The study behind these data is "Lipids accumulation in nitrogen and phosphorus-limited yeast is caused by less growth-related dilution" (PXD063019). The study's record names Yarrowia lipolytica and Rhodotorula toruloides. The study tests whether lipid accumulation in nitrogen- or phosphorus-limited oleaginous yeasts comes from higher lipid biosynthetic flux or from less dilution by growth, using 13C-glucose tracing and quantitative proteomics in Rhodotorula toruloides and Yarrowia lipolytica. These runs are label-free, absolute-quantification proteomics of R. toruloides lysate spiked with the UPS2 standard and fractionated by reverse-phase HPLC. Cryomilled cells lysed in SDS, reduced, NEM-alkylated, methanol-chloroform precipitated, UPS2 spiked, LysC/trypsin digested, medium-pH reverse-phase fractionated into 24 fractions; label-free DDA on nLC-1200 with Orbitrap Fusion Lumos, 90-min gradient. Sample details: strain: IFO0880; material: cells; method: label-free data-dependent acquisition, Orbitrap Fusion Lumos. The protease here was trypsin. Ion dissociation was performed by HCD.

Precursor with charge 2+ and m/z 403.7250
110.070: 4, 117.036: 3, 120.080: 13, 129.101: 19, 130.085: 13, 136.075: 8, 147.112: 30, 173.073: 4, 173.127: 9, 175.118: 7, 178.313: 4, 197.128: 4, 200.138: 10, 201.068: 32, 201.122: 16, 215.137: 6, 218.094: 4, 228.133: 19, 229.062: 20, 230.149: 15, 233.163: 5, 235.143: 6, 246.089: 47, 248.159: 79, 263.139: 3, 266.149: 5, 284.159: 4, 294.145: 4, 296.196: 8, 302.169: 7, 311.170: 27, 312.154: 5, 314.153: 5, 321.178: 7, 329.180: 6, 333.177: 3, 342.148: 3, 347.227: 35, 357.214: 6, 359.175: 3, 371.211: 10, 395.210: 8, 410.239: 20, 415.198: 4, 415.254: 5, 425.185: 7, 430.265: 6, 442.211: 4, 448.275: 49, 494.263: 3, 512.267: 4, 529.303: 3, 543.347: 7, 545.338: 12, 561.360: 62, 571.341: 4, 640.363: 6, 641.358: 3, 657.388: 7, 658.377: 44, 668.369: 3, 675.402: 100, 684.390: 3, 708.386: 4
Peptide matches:
  MNLTVTK, probability 99%
Calculated mass: 805.4368 Da | Share of listed intensity explained: 75% | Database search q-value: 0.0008 | Observed mass: 805.435 Da
Peak assignments:
147.112  y1
248.159  y2
347.227  y3
448.275  y4
561.360  y5
675.402  y6
246.089  b2
359.175  b3
129.101  y1-H2O
130.085  y1-NH3
230.149  y2-H2O
430.265  y4-H2O
543.347  y5-H2O
657.388  y6-H2O
658.377  y6-NH3
229.062  b2-NH3
342.148  b3-NH3
442.211  b4-H2O
218.094  a2
395.210  precursor-NH3++
173.127  int. TV-CO
197.128  int. LT-H2O
200.138  int. NL-CO
201.122  int. TV
215.137  int. LT
228.133  int. NL
284.159  int. TVT-H2O
302.169  int. TVT
311.170  int. NLT-H2O
329.180  int. NLT
415.254  int. LTVT